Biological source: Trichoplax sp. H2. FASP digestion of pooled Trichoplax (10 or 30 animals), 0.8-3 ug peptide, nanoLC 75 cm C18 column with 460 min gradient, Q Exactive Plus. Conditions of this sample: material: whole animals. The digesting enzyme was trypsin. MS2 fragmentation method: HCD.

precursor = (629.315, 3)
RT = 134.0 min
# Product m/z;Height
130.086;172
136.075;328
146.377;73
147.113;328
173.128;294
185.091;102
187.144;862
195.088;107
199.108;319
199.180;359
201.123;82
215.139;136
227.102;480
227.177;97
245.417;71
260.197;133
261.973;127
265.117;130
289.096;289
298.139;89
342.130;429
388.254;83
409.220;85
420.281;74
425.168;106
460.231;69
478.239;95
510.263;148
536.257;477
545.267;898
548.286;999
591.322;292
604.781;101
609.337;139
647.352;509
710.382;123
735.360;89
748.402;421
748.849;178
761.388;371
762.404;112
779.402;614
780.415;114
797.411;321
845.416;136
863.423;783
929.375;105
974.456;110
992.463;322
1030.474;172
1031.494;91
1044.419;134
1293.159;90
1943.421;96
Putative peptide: TIGHTVTSPEDTVC(+57.02)QLK, firm
PTMs: carbamidomethylation on C14 | Backbone bonds with an ion: 14 of 16 | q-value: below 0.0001 | Protein: Phosphomannomutase (TRIADDRAFT_52968, B3RMY2) | Position in protein: 225-241 | Measured neutral mass: 1884.923 Da
Annotated peaks:
548.286	y4
545.267	y9(2+)
187.144	a2
863.423	y7
779.402	b8-H2O
647.352	y5
227.102	internal PE
536.257	y9-H2O(2+)
342.130	internal PED
748.402	y6
147.113	y1
992.463	y8
797.411	b8
199.108	internal PE-CO
173.128	internal TV-CO
591.322	b6-H2O
289.096	internal C(+57.02)Q
130.086	y1-NH3
510.263	b5
609.337	b6
215.139	b2
845.416	y7-H2O
260.197	y2
710.382	b7
974.456	y8-H2O
195.088	internal GH
185.091	internal SP
409.220	b4
388.254	y3
201.123	internal TV